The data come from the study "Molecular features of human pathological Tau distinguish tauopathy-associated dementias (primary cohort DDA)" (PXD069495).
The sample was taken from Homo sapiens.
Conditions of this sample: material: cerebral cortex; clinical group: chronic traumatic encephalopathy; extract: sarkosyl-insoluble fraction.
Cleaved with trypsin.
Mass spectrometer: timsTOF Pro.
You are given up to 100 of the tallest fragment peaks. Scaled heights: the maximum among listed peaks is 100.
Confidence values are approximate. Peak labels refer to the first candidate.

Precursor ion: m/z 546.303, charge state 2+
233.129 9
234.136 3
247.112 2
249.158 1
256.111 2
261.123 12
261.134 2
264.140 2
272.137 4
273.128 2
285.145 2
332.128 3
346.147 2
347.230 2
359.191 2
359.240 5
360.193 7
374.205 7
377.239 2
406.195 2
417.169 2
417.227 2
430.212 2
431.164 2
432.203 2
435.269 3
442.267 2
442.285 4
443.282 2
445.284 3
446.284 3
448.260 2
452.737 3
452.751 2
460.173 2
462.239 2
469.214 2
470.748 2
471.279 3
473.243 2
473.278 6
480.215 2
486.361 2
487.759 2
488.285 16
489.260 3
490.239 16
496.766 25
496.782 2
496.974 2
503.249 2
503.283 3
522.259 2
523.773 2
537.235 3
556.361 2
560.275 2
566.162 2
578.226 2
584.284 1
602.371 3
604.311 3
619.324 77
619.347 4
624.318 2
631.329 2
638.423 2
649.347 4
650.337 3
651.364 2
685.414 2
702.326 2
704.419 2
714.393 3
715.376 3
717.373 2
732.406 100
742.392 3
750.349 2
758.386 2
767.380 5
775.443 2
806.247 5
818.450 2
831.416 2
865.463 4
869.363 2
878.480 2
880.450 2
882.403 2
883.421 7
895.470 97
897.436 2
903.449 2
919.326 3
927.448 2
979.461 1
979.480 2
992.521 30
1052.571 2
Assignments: 233.129: internal-PY-CO, 234.136: internal-PY-CO isotope, 261.123: internal-PY, 332.128: internal-MEA, 359.240: y3, 360.193: b3, 374.205: internal-PYL, 445.284: a4, 473.278: b4, 487.759: y8-H2O++, 488.285: y4, 496.766: y8++, 537.235: internal-YLME, 604.311: b5, 619.324: y5, 714.393: y6-H2O, 715.376: y6-NH3, 732.406: y6, 895.470: y7, 992.521: y8
Match: VPYLMEAIR
Confidence: near certain, 99%
Runners-up: n/a
PTMs: none
Formula: C50H82N12O13S
Theoretical neutral mass: 1090.5845 Da
Explained intensity: 68%
Backbone bonds with an ion: 6 of 8
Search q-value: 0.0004
From protein: Hydroxyacyl-coenzyme A dehydrogenase, mitochondrial (HADH, Q16836)
Taxon: Homo sapiens
Neutral mass: 1090.591 Da
Cleavage: one end was not made by the enzyme
Order not shown by the fragments: A7-R9